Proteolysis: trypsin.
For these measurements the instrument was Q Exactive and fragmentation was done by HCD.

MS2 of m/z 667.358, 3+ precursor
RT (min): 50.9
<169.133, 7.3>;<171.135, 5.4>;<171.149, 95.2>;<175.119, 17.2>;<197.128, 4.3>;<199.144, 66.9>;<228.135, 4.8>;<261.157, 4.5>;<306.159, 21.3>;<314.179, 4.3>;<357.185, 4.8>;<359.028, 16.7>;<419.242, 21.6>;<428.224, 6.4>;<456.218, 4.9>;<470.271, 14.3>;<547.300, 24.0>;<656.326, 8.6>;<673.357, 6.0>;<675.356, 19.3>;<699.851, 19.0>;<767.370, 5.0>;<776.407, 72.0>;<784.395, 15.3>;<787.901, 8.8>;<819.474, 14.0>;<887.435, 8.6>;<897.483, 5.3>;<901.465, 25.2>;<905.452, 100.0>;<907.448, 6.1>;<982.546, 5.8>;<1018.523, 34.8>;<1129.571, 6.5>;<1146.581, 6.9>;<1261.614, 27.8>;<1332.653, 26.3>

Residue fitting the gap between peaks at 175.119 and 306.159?
Gap of 131.040 observed, consistent with residue mass 131.040 for methionine (M).

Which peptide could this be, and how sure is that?
VVLNK[+114.0429]ADQIETQQLMR [near certain, 99%]

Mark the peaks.
ion	m/z
y7	905.45
a2	171.15
y6	776.41
b2	199.14
y8	1018.52
y10	1261.61
y11	1332.65
y14++	901.47
y4	547.30
y3	419.24
y2	306.16
y5	675.36
y1	175.12
internal LNK[+114.0429]	470.27
y12++	787.90
y7-H2O	887.44
y9	1146.58
y9-NH3	1129.57
internal NK[+114.0429]A	428.22
internal NK[+114.0429]	357.19
internal LN	228.14
internal K[+114.0429]A	314.18

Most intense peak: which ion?
The signal at m/z 905.452 corresponds to y7, namely the last 7 residues (ETQQLMR), charge 1+.